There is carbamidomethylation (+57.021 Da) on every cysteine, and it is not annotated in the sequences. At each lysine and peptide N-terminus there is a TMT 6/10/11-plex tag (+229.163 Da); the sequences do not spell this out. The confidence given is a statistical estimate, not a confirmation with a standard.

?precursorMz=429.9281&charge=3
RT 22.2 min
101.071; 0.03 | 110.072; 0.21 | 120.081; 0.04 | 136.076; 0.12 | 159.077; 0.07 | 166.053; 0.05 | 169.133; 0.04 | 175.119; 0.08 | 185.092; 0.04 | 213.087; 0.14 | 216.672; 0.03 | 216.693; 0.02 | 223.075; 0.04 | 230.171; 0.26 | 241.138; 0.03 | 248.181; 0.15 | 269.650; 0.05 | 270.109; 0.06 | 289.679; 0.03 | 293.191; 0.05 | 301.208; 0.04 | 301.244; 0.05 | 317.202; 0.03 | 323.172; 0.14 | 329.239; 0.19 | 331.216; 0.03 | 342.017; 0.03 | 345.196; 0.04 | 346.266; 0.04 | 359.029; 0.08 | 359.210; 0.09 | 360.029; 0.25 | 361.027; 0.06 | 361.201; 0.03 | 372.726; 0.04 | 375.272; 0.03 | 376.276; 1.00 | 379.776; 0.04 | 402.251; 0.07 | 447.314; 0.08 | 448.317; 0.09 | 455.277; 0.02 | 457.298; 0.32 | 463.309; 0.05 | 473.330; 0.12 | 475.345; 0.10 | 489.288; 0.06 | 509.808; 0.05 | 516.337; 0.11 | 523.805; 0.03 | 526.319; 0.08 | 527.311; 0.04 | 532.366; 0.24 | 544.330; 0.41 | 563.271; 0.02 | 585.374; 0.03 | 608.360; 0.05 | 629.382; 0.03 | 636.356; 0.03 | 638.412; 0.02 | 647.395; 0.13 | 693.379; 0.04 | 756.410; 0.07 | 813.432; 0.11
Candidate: VQSPDGVK, probability 0.99
PTMs: only the fixed ones; Chemical formula: C51[13C]8H100N12[15N]2O17; Bond coverage: 7 of 7; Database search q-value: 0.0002; Protein match: Nuclear protein localization protein 4 homolog (Nploc4, Q9ES54); Residues: 9-16; Protein's organism: Rattus norvegicus; Observed mass: 1286.762 Da; Residues whose order the peaks leave open: none
Marked peaks: y1 376.276; b3 544.330; b2 457.298; whole tag 230.171; y3 532.366; b1 329.239; internal PD 213.087; y4 647.395; b6 813.432; a3 516.337; y2 475.345; b3-H2O 526.319; b5 756.410; internal PDG 270.109; a1 301.244; y5^2+ 372.726; internal SP 185.092; y4-H2O 629.382; imm(Q) 101.071

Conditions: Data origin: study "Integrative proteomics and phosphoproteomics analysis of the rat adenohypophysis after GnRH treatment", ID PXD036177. In terms of species, the sample is from Rattus norvegicus. Sample conditions: material: adenohypophysis; multiplexed conditions: negative control and GnRH (gonadorelin) treated. Cleaved with trypsin. Fragment spectra were generated by HCD and measured on Q Exactive HF.